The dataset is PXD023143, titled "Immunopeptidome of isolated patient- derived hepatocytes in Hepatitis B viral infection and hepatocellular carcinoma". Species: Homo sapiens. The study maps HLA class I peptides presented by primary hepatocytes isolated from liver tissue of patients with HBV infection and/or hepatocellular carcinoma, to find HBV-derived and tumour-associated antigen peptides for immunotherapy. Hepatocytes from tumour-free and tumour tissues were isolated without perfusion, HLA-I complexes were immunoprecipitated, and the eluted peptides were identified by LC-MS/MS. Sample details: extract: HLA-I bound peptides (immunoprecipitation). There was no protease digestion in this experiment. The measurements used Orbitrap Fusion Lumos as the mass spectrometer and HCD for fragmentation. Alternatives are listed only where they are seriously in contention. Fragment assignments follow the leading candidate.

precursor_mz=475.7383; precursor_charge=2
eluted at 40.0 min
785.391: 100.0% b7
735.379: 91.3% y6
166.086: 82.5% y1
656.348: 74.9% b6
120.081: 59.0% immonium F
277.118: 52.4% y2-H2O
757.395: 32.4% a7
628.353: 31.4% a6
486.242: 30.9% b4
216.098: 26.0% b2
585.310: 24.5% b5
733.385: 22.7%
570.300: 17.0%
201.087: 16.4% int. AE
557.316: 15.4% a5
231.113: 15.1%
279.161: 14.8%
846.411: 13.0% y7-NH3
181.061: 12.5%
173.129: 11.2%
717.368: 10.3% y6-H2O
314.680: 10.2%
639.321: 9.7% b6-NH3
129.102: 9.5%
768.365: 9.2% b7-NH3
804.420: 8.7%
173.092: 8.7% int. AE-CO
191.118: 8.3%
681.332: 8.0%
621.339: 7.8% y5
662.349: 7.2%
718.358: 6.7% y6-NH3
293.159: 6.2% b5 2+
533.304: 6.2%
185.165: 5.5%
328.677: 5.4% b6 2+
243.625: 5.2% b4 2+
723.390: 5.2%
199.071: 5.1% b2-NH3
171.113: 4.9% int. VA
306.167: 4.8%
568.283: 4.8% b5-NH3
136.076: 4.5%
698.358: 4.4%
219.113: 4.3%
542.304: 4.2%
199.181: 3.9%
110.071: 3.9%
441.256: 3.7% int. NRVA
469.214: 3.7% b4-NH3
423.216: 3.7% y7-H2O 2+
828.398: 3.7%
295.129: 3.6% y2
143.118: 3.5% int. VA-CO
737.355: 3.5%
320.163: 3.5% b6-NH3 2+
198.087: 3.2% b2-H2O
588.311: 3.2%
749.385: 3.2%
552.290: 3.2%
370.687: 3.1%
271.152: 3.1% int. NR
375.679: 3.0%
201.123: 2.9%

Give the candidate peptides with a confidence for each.
SQNRVAEF 0.99

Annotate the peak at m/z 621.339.
The identity of the m/z 621.339 peak is y5: the last 5 residues (RVAEF), charge 1+.

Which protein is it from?
26S proteasome non-ATPase regulatory subunit 8 (PSMD8, P48556), residues 201 to 208.